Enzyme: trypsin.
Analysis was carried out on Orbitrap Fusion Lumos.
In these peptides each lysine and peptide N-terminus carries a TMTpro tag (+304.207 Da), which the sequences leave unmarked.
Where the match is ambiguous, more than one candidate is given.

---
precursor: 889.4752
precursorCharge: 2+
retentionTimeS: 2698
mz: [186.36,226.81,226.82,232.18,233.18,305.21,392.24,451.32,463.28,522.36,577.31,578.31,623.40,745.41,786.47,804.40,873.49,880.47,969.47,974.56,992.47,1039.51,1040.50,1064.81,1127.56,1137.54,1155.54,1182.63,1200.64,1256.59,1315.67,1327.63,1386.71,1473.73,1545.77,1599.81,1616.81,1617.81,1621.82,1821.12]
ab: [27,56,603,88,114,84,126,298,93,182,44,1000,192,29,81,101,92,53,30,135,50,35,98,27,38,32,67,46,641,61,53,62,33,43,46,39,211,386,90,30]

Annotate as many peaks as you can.
  451.32 y1
  522.36 y2
  623.40 y3
  786.47 y4
  873.49 y5
  974.56 y6
  1200.64 y8
  1315.67 y9
  1386.71 y10
  392.24 b1
  463.28 b2
  578.31 b3
  804.40 b5
  1155.54 b8
  1256.59 b9
  1327.63 b10
  1182.63 y8-18
  1137.54 b8-18
  880.47 precursor-18(2+)
  305.21 tag ion

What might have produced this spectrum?
SADPETSYTAK
Match confidence: 0.99

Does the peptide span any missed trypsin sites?
It has none.

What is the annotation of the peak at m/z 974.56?
The ion y6 accounts for m/z 974.56: the last 6 residues (TSYTAK), charge 1+.